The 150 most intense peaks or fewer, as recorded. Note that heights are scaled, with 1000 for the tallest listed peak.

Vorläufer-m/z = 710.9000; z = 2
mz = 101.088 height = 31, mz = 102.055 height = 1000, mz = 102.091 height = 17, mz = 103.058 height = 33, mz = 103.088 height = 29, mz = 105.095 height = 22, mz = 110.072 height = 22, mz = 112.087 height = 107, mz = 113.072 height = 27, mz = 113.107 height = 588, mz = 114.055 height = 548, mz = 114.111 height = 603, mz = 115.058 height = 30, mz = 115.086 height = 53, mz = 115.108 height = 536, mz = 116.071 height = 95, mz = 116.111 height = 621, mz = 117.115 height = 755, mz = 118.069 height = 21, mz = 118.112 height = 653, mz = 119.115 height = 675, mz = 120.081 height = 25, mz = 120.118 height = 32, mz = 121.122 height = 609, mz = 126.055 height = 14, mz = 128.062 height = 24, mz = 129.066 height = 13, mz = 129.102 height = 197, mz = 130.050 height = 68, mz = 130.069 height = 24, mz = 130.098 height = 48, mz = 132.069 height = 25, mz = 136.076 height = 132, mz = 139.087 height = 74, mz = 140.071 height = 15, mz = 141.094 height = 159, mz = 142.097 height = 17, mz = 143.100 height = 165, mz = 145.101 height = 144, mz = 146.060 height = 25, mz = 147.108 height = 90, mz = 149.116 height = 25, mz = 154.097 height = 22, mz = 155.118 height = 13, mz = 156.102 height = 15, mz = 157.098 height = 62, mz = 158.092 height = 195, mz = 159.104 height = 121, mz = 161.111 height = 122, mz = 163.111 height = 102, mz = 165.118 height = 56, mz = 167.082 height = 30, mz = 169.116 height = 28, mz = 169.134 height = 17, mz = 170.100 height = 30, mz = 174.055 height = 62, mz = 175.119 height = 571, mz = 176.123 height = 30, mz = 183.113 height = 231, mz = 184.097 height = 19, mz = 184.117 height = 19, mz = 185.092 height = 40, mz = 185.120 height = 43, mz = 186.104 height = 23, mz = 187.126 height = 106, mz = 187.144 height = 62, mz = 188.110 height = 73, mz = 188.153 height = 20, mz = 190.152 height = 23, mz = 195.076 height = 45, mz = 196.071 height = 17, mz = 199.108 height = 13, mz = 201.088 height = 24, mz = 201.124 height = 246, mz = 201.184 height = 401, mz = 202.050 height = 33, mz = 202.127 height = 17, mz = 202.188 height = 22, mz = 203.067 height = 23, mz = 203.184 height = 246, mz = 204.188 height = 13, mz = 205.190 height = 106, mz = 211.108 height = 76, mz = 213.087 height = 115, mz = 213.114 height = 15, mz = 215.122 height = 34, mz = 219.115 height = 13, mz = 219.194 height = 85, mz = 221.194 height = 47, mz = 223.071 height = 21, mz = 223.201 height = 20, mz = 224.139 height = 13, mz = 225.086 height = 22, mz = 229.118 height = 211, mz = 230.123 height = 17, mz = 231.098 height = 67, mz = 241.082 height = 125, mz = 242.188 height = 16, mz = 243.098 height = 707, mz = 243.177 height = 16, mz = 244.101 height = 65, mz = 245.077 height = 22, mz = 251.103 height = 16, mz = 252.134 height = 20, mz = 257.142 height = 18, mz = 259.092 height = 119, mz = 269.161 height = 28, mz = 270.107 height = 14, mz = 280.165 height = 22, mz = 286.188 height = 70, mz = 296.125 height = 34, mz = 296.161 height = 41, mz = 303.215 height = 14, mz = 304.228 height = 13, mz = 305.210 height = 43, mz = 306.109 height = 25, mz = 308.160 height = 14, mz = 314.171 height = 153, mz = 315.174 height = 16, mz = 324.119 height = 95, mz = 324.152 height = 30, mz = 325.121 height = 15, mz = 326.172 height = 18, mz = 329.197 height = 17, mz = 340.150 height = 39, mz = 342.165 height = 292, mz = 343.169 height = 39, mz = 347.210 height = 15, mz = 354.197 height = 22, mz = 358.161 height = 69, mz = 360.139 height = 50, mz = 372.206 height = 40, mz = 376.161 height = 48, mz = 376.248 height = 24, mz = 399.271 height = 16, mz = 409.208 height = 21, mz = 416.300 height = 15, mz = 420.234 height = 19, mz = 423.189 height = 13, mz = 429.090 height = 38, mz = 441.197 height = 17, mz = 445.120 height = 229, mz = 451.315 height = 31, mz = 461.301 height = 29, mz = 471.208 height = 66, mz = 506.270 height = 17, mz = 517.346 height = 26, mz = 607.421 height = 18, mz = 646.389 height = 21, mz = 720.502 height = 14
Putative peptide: [Acetyl]-AEVEETLK[iTRAQ8plex]R
Certainty: secure
Mods: acetylation on the N-terminus and an iTRAQ 8-plex tag on K8
Monoisotopic mass: 1419.7876 Da
Matched intensity: 56%
Bonds covered: 6 of 8
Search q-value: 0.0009
Protein match: Dynein light chain roadblock-type 1 (Dynlrb1, P62628)
Protein positions: 2-10
Order taken from the database: A1-E2, E5-T6
Peak assignments: 102.055 is imm(E), 117.115 is reporter ion, 243.098 is b2, 119.115 is reporter ion, 118.112 is reporter ion, 116.111 is reporter ion, 121.122 is reporter ion, 114.111 is reporter ion, 113.107 is reporter ion, 175.119 is y1, 115.108 is reporter ion, 342.165 is b3, 158.092 is y1-NH3, 314.171 is a3, 112.087 is imm(R-NH3), 358.161 is int(EVE), 471.208 is b4, 244.101 is b2 M+1, 360.139 is int(EET), 305.210 is tag ion, 340.150 is int(EVE-H2O), 343.169 is b3 M+1, 103.058 is imm(E) M+1, 120.118 is reporter ion, 176.123 is y1 M+1, 324.152 is b3-H2O, 225.086 is b2-H2O, 607.421 is y2, 315.174 is a3 M+1, 720.502 is y3

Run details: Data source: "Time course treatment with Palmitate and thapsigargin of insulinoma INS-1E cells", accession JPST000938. The biological material was derived from Rattus rattus. The sample: material: INS-1E insulinoma cells; strain: INS-1E. The proteins were cleaved with trypsin. Tandem mass spectra were obtained on LTQ Orbitrap Velos by means of HCD fragmentation.